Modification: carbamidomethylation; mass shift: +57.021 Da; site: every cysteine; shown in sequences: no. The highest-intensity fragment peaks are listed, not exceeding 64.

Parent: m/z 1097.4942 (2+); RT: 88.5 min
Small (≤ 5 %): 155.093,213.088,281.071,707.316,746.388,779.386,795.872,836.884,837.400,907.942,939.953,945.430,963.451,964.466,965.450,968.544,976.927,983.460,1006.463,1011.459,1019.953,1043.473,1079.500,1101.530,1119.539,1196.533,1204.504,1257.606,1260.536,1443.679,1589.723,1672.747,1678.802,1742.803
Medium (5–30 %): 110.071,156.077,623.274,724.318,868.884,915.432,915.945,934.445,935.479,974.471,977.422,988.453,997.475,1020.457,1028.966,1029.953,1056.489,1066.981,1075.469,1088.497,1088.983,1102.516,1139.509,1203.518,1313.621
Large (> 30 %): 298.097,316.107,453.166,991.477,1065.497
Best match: AGISEM(+15.99)FEGHQGPITGIHCH (0.99)
Modifications: oxidation on M6
Chemical formula: C93H140N28O30S2
Taxon: Homo sapiens
Residues whose order the peaks leave open: A1-I3, S4-E5, F7-E8, G9-H10, G16-I17
Ion assignments: 1065.497 parent-CH4SO++, 298.097 y2-H2O+, 316.107 y2+, 453.166 y3+, 991.477 y9+, 110.071 imm. H, 1088.983 parent-NH3++, 623.274 y5+, 724.318 y6+, 1313.621 y12+, 1102.516 y10-NH3+, 156.077 y1+, 1139.509 b11-CH4SO+, 934.445 y8+, 1088.497 parent-H2O++, 1075.469 b10+, 1203.518 b11+, 1020.457 b19++ 13C, 868.884 y15++, 1011.459 b19-NH3++, 1019.953 b19++, 1119.539 y10+, 976.927 y17++, 1260.536 b12+, 939.953 b18++, 1589.723 y14+, 1101.530 y10-H2O+, 1196.533 b12-CH4SO+, 837.400 y7+, 836.884 y15-CH4SO++

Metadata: The sample was sourced from Homo sapiens. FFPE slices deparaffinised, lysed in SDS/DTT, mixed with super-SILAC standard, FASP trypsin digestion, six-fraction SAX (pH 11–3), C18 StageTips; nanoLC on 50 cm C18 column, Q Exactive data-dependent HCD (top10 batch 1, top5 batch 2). Sample details: material: formalin-fixed paraffin-embedded tumor tissue; clinical group: diffuse large B-cell lymphoma; mixed: patient tumor and super-SILAC cell line standard; extract: tryptic peptides, strong anion exchange fractionation. Fragmentation used: HCD.